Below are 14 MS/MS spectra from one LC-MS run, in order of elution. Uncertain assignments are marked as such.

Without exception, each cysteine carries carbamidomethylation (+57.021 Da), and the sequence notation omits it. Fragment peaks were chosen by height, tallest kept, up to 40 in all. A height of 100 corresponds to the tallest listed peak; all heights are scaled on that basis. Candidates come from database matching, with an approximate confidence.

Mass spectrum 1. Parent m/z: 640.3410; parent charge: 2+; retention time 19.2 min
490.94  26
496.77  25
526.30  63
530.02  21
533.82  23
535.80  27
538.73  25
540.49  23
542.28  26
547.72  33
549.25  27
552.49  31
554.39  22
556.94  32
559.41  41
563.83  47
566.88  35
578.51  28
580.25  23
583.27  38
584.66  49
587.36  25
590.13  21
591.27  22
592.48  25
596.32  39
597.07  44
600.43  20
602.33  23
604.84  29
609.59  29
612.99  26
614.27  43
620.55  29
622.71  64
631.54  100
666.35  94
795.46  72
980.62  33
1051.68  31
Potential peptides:
- EVAGKEPTGHVR (prob. 75%)
Measured neutral mass: 1278.667 Da
Fragment assignments:
490.94  26 y9++
496.77  25 ?
526.30  63 y10++
530.02  21 ?
533.82  23 ?
535.80  27 ?
538.73  25 ?
540.49  23 ?
542.28  26 ?
547.72  33 ?
549.25  27 ?
552.49  31 ?
554.39  22 ?
556.94  32 ?
559.41  41 ?
563.83  47 ?
566.88  35 ?
578.51  28 ?
580.25  23 ?
583.27  38 ?
584.66  49 ?
587.36  25 ?
590.13  21 ?
591.27  22 ?
592.48  25 ?
596.32  39 b6-H2O
597.07  44 ?
600.43  20 ?
602.33  23 ?
604.84  29 ?
609.59  29 ?
612.99  26 ?
614.27  43 b6
620.55  29 ?
622.71  64 ?
631.54  100 p-H2O++
666.35  94 y6
795.46  72 y7
980.62  33 y9
1051.68  31 y10

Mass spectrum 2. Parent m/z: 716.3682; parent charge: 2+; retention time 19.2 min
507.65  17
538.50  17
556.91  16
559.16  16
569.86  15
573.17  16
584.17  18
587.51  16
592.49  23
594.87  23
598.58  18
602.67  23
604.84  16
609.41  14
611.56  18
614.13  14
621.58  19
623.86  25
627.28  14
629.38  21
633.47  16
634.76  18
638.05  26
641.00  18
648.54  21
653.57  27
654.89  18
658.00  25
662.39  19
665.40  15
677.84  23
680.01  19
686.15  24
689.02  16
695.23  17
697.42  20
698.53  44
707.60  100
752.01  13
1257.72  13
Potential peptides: unknown
Measured neutral mass: 1430.722 Da

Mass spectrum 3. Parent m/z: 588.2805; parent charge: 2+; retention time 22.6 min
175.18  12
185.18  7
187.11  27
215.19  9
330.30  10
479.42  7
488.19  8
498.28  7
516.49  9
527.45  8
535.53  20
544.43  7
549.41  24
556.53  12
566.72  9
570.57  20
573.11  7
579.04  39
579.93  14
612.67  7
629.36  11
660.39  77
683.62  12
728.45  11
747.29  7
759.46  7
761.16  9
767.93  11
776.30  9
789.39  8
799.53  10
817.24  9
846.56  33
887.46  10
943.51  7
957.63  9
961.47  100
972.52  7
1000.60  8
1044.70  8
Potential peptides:
- TLDGEPTSAER (prob. 90%)
Measured neutral mass: 1174.546 Da
Fragment assignments:
175.18  12 y1
185.18  7 ?
187.11  27 a2
215.19  9 b2
330.30  10 b3
479.42  7 ?
488.19  8 a5
498.28  7 b5-H2O
516.49  9 ?
527.45  8 ?
535.53  20 ?
544.43  7 ?
549.41  24 ?
556.53  12 ?
566.72  9 ?
570.57  20 ?
573.11  7 ?
579.04  39 p-H2O++
579.93  14 ?
612.67  7 ?
629.36  11 ?
660.39  77 y6
683.62  12 ?
728.45  11 ?
747.29  7 ?
759.46  7 ?
761.16  9 ?
767.93  11 ?
776.30  9 ?
789.39  8 y7
799.53  10 ?
817.24  9 ?
846.56  33 y8
887.46  10 ?
943.51  7 y9-H2O
957.63  9 ?
961.47  100 y9
972.52  7 ?
1000.60  8 ?
1044.70  8 ?

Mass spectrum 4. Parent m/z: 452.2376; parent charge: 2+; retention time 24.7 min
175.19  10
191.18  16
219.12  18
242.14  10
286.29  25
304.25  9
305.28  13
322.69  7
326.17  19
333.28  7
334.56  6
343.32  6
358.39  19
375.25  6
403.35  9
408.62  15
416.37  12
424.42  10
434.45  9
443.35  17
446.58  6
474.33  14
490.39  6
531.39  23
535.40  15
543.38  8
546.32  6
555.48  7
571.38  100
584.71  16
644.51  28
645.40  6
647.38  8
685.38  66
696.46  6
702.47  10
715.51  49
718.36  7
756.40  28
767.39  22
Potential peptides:
- FANPAVER (prob. 99%)
Measured neutral mass: 902.461 Da
Fragment assignments:
175.19  10 y1
191.18  16 a2
219.12  18 b2
242.14  10 ?
286.29  25 y5++ or y2-H2O
304.25  9 y2
305.28  13 a3
322.69  7 ?
326.17  19 ?
333.28  7 b3
334.56  6 ?
343.32  6 y6++
358.39  19 ?
375.25  6 ?
403.35  9 y3
408.62  15 ?
416.37  12 ?
424.42  10 ?
434.45  9 ?
443.35  17 p-H2O++
446.58  6 ?
474.33  14 y4
490.39  6 ?
531.39  23 ?
535.40  15 ?
543.38  8 ?
546.32  6 ?
555.48  7 ?
571.38  100 y5
584.71  16 ?
644.51  28 ?
645.40  6 ?
647.38  8 ?
685.38  66 y6
696.46  6 ?
702.47  10 ?
715.51  49 ?
718.36  7 ?
756.40  28 y7
767.39  22 ?

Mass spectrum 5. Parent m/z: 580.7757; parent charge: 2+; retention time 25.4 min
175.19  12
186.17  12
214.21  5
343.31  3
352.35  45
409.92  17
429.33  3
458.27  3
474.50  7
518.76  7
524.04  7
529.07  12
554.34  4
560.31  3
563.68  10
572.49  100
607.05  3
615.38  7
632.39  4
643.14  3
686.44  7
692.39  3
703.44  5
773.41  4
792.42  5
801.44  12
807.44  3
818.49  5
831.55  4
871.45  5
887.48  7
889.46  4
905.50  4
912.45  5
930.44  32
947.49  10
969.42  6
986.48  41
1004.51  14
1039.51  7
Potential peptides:
- NVEDAWRDR (prob. 95%)
Measured neutral mass: 1159.537 Da
Fragment assignments:
175.19  12 y1
186.17  12 a2
214.21  5 b2
343.31  3 b3
352.35  45 y5++
409.92  17 y6++
429.33  3 y3-NH3
458.27  3 b4
474.50  7 y7++
518.76  7 ?
524.04  7 y8++
529.07  12 ?
554.34  4 ?
560.31  3 ?
563.68  10 ?
572.49  100 ?
607.05  3 ?
615.38  7 y4-NH3
632.39  4 y4
643.14  3 ?
686.44  7 y5-NH3
692.39  3 ?
703.44  5 y5
773.41  4 ?
792.42  5 ?
801.44  12 y6-NH3
807.44  3 ?
818.49  5 y6
831.55  4 ?
871.45  5 b7
887.48  7 ?
889.46  4 ?
905.50  4 ?
912.45  5 ?
930.44  32 y7-NH3
947.49  10 y7
969.42  6 b8-NH3
986.48  41 b8
1004.51  14 ?
1039.51  7 ?

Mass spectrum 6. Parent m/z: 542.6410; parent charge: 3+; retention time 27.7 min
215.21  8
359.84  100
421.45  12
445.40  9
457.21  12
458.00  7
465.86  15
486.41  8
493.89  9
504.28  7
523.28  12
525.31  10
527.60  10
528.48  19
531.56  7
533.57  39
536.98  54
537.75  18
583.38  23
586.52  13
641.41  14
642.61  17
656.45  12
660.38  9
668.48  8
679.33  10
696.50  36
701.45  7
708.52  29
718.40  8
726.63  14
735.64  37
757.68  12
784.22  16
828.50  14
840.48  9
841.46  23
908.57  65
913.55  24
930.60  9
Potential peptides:
- RLAELIPDATTNRR (prob. 95%)
Measured neutral mass: 1624.901 Da
Fragment assignments:
215.21  8 ?
359.84  100 y6++
421.45  12 ?
445.40  9 y3
457.21  12 ?
458.00  7 ?
465.86  15 y8++
486.41  8 ?
493.89  9 ?
504.28  7 ?
523.28  12 ?
525.31  10 ?
527.60  10 ?
528.48  19 ?
531.56  7 ?
533.57  39 ?
536.98  54 p-H2O+++
537.75  18 ?
583.38  23 b5
586.52  13 ?
641.41  14 ?
642.61  17 ?
656.45  12 ?
660.38  9 ?
668.48  8 a6
679.33  10 y12++ or b6-NH3
696.50  36 b6
701.45  7 y6-NH3
708.52  29 ?
718.40  8 y6
726.63  14 b13++ or y13-H2O++
735.64  37 y13++
757.68  12 ?
784.22  16 ?
828.50  14 ?
840.48  9 ?
841.46  23 ?
908.57  65 b8
913.55  24 ?
930.60  9 y8

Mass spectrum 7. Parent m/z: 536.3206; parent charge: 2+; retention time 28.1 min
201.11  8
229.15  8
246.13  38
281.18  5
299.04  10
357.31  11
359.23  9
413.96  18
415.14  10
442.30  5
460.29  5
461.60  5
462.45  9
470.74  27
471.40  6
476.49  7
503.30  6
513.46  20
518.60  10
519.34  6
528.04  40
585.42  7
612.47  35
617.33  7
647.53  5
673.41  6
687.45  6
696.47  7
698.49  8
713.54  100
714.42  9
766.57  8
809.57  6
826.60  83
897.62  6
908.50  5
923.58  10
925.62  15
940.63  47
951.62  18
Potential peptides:
- MNLTVRPLK (prob. 99%)
Measured neutral mass: 1070.627 Da
Fragment assignments:
201.11  8 ?
229.15  8 b2-NH3
246.13  38 b2
281.18  5 ?
299.04  10 ?
357.31  11 y3
359.23  9 b3
413.96  18 y7++
415.14  10 ?
442.30  5 b4-H2O
460.29  5 b4
461.60  5 ?
462.45  9 ?
470.74  27 y8++
471.40  6 ?
476.49  7 ?
503.30  6 ?
513.46  20 y4
518.60  10 ?
519.34  6 ?
528.04  40 ?
585.42  7 ?
612.47  35 y5
617.33  7 ?
647.53  5 ?
673.41  6 ?
687.45  6 a6
696.47  7 y6-NH3
698.49  8 b6-NH3
713.54  100 y6
714.42  9 y6 M+1
766.57  8 ?
809.57  6 y7-NH3
826.60  83 y7
897.62  6 a8
908.50  5 b8-NH3
923.58  10 y8-NH3
925.62  15 b8
940.63  47 y8
951.62  18 ?

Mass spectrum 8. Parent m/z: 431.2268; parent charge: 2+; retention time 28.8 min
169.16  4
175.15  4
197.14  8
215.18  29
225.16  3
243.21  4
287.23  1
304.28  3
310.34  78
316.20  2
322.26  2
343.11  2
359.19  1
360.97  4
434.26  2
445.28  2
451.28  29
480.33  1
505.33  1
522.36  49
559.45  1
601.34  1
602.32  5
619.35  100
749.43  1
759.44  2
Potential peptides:
- ELPAFER (prob. 95%)
Measured neutral mass: 860.439 Da
Fragment assignments:
169.16  4 ?
175.15  4 y1
197.14  8 ?
215.18  29 a2
225.16  3 b2-H2O
243.21  4 b2
287.23  1 ?
304.28  3 y2
310.34  78 y5++
316.20  2 ?
322.26  2 b3-H2O
343.11  2 ?
359.19  1 ?
360.97  4 ?
434.26  2 ?
445.28  2 ?
451.28  29 y3
480.33  1 ?
505.33  1 ?
522.36  49 y4
559.45  1 ?
601.34  1 y5-H2O
602.32  5 y5-NH3
619.35  100 y5
749.43  1 ?
759.44  2 ?

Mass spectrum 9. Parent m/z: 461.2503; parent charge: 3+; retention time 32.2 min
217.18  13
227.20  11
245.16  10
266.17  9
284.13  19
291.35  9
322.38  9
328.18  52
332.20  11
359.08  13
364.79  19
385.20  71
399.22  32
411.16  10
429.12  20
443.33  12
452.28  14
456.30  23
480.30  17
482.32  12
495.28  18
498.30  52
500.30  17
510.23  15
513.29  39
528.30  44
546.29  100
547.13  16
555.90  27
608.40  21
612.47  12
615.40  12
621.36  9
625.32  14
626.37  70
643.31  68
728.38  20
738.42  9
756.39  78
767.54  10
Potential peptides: unidentified
Measured neutral mass: 1380.729 Da

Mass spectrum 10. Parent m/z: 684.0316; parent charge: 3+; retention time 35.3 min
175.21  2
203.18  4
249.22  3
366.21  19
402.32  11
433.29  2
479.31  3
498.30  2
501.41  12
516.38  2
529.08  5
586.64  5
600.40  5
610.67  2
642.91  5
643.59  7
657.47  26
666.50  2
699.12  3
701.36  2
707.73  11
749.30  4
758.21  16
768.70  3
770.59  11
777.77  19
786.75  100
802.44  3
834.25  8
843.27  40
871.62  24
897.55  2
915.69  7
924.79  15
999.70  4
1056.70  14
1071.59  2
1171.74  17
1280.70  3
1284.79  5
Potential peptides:
- DDYLGTELSGKTLGVVGLGR (prob. 90%)
Measured neutral mass: 2049.073 Da
Fragment assignments:
175.21  2 y1
203.18  4 a2
249.22  3 ?
366.21  19 a3
402.32  11 y4
433.29  2 ?
479.31  3 a4
498.30  2 ?
501.41  12 y5
516.38  2 ?
529.08  5 y11++
586.64  5 ?
600.40  5 y6
610.67  2 ?
642.91  5 ?
643.59  7 ?
657.47  26 y7
666.50  2 ?
699.12  3 ?
701.36  2 ?
707.73  11 ?
749.30  4 ?
758.21  16 ?
768.70  3 ?
770.59  11 y8
777.77  19 ?
786.75  100 ?
802.44  3 ?
834.25  8 ?
843.27  40 ?
871.62  24 y9
897.55  2 ?
915.69  7 ?
924.79  15 ?
999.70  4 y10
1056.70  14 y11
1071.59  2 ?
1171.74  17 ?
1280.70  3 b12
1284.79  5 ?

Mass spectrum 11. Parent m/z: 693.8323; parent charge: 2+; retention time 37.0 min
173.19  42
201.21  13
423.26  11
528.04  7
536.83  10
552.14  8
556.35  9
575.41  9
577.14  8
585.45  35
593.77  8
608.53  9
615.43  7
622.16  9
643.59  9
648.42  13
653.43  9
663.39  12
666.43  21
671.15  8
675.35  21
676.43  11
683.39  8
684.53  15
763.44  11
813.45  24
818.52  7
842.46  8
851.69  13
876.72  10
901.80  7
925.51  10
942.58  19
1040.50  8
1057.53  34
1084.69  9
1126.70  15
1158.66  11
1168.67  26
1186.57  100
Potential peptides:
- TVEDEFGWYLK (prob. 99%)
Measured neutral mass: 1385.650 Da
Fragment assignments:
173.19  42 a2
201.21  13 b2
423.26  11 y3
528.04  7 ?
536.83  10 ?
552.14  8 ?
556.35  9 b5-H2O
575.41  9 ?
577.14  8 ?
585.45  35 ?
593.77  8 y9++
608.53  9 ?
615.43  7 ?
622.16  9 ?
643.59  9 y10++
648.42  13 y5-H2O
653.43  9 ?
663.39  12 ?
666.43  21 y5
671.15  8 ?
675.35  21 ?
676.43  11 ?
683.39  8 ?
684.53  15 ?
763.44  11 ?
813.45  24 y6
818.52  7 ?
842.46  8 ?
851.69  13 ?
876.72  10 ?
901.80  7 ?
925.51  10 y7-NH3
942.58  19 y7
1040.50  8 y8-NH3
1057.53  34 y8
1084.69  9 ?
1126.70  15 ?
1158.66  11 ?
1168.67  26 ?
1186.57  100 y9

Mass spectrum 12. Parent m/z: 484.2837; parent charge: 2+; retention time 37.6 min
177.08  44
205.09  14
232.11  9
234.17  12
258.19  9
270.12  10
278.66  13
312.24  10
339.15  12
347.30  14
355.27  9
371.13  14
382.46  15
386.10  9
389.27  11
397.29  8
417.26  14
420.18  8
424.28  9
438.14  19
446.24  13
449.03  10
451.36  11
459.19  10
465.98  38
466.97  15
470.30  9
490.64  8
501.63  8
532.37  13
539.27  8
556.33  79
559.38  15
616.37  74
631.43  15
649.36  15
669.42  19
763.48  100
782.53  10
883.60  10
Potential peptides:
- GFFGLVISK (prob. 95%)
Measured neutral mass: 966.553 Da
Fragment assignments:
177.08  44 a2
205.09  14 b2
232.11  9 ?
234.17  12 y2
258.19  9 ?
270.12  10 ?
278.66  13 ?
312.24  10 ?
339.15  12 ?
347.30  14 y3
355.27  9 ?
371.13  14 ?
382.46  15 y7++
386.10  9 ?
389.27  11 ?
397.29  8 ?
417.26  14 ?
420.18  8 ?
424.28  9 ?
438.14  19 ?
446.24  13 y4
449.03  10 ?
451.36  11 ?
459.19  10 ?
465.98  38 ?
466.97  15 ?
470.30  9 ?
490.64  8 ?
501.63  8 ?
532.37  13 ?
539.27  8 ?
556.33  79 ?
559.38  15 y5
616.37  74 y6
631.43  15 ?
649.36  15 ?
669.42  19 ?
763.48  100 y7
782.53  10 ?
883.60  10 ?

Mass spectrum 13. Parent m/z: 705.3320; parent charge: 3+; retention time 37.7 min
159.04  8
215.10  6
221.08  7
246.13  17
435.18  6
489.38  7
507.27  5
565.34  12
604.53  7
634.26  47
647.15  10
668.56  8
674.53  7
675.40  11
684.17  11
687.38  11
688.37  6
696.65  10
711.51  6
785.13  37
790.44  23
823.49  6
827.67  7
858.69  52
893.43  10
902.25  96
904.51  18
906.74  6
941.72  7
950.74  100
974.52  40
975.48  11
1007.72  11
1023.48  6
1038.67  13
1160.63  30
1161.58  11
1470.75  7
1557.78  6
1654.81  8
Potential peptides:
- VDPSFFERLEAEEGFDAR (prob. 99%)
Measured neutral mass: 2112.974 Da
Fragment assignments:
159.04  8 ?
215.10  6 b2
221.08  7 ?
246.13  17 y2
435.18  6 ?
489.38  7 ?
507.27  5 ?
565.34  12 y5
604.53  7 ?
634.26  47 y16+++
647.15  10 y11++
668.56  8 ?
674.53  7 ?
675.40  11 b6-H2O
684.17  11 ?
687.38  11 ?
688.37  6 ?
696.65  10 ?
711.51  6 ?
785.13  37 y13++
790.44  23 ?
823.49  6 y7
827.67  7 ?
858.69  52 y14++
893.43  10 ?
902.25  96 y15++
904.51  18 ?
906.74  6 ?
941.72  7 y16-H2O++
950.74  100 y16++
974.52  40 ?
975.48  11 ?
1007.72  11 y17++
1023.48  6 y9
1038.67  13 ?
1160.63  30 ?
1161.58  11 ?
1470.75  7 ?
1557.78  6 ?
1654.81  8 ?

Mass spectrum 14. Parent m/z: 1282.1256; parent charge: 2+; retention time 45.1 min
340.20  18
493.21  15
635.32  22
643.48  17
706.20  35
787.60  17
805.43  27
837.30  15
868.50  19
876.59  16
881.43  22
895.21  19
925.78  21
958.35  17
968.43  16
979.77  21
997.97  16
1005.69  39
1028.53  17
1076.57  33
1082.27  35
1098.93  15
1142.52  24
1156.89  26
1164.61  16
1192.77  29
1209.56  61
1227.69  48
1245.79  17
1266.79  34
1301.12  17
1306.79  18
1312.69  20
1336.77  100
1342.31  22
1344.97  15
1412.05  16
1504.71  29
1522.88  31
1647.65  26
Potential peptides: no peptide assigned
Measured neutral mass: 2562.237 Da

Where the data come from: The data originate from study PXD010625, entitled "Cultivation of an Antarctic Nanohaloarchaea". The sample: run type: fraction series; organism: Candidatus Nanohaloarchaeum antarcticus with Halorubrum lacusprofundi (enrichment co-culture); material: cells (whole cell protein extract); extract: SDS-PAGE gel slice, in-gel trypsin digest; fraction: gel slice 95-175 kDa. Digest: trypsin. Instrument = Orbitrap Fusion Lumos. The fragment scans are low resolution (about ±0.5 m/z).